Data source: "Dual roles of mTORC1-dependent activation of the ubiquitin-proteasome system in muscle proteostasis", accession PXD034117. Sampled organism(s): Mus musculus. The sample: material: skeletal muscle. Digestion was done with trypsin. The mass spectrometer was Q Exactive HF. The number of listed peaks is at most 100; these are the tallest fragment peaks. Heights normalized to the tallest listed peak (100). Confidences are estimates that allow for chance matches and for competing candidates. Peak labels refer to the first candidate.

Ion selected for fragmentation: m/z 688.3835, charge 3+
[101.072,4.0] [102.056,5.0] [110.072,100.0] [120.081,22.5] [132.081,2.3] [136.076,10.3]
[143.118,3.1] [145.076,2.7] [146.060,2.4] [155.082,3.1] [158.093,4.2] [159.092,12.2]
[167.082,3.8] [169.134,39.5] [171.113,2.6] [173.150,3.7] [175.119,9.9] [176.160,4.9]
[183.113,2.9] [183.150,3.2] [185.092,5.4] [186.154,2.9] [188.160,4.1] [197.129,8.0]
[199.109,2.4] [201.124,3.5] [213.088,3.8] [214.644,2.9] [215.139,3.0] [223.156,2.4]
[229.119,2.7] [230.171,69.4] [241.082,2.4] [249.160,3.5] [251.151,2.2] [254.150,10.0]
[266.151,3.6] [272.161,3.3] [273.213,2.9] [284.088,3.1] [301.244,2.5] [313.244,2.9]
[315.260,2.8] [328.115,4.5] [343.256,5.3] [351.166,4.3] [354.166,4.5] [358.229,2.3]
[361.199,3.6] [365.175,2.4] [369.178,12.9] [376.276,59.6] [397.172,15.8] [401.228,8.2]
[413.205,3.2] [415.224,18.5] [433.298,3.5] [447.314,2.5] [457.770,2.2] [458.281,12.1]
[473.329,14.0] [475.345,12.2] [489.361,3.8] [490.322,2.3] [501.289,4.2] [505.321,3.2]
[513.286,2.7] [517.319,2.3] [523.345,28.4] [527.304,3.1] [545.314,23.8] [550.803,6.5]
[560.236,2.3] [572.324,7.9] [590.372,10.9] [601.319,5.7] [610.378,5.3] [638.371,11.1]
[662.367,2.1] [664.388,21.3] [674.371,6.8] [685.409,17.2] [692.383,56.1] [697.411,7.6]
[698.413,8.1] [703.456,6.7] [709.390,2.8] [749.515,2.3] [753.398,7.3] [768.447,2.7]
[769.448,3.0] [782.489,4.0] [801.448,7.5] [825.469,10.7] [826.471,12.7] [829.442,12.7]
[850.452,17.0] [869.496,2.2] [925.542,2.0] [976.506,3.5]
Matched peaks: 376.276 (y1 +K(+229.16)), 523.345 (y2 +F), 638.371 (y3 +D), 753.398 (y4 +D), 850.452 (y5 +P), 343.256 (b1 +(+229.16)-I), 458.281 (b2 +D), 545.314 (b3 +S), 692.383 (b4 +F), 829.442 (b5 +H), 415.224 (b5 2+), 550.803 (b8 2+ +ITG), 527.304 (b3-H2O), 674.371 (b4-H2O), 513.286 (b7-H2O 2+), 315.260 (a1), 517.319 (a3), 664.388 (a4), 801.448 (a5), 143.118 (GL-CO internal), 171.113 (GL internal), 185.092 (PD-CO internal), 197.129 (IT-H2O internal), 213.088 (PD internal), 215.139 (IT internal), 223.156 (HI-CO internal), 251.151 (HI internal), 254.150 (ITG-H2O internal), 272.161 (ITG internal), 328.115 (PDD internal), 110.072 (imm. H), 120.081 (imm. F), 230.171 (whole tag)
Suggested sequence: (+229.16)-IDSFHITGLPDDFK(+229.16), probability 99%
Molecular formula: C90[13C]8H149N19[15N]2O27 | Theoretical neutral mass: 2062.1141 Da | Error: +7.1 ppm | Intensity explained: 59% | From protein: Intermembrane lipid transfer protein VPS13A (Vps13a, Q5H8C4) | Protein positions: 536-549 | Organism: Mus musculus | Order not fixed by the main ion series: I6-G8